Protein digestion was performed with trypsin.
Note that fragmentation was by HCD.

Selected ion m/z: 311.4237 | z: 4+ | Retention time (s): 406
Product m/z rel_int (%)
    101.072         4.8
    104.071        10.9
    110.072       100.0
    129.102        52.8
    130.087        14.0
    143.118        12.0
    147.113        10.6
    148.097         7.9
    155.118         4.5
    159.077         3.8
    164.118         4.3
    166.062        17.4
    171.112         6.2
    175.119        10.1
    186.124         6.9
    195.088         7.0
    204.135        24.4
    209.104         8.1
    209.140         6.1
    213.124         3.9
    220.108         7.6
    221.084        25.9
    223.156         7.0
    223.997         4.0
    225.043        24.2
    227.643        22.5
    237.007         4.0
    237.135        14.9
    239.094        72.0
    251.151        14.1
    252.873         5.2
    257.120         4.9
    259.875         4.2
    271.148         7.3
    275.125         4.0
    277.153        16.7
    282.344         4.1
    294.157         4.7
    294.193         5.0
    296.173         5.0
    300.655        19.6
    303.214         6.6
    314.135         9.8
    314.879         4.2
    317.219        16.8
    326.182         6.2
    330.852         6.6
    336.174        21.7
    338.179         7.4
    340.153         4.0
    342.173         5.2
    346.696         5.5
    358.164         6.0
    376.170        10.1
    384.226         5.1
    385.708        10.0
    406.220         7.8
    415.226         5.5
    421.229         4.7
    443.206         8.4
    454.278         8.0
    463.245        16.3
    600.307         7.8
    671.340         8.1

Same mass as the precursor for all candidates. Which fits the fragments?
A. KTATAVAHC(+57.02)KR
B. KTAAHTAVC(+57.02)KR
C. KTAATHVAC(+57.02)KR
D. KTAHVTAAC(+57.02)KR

A, peptide KTATAVAHC(+57.02)KR.

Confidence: 0.99
Matched peaks:
mz,ion
110.072,Imm-H
175.119,y1
213.124,b2-NH3
300.655,y4^2
303.214,y2
336.174,y5^2
384.226,b4-H2O
385.708,y6^2
421.229,y7^2
463.245,y3
600.307,y4
671.340,y5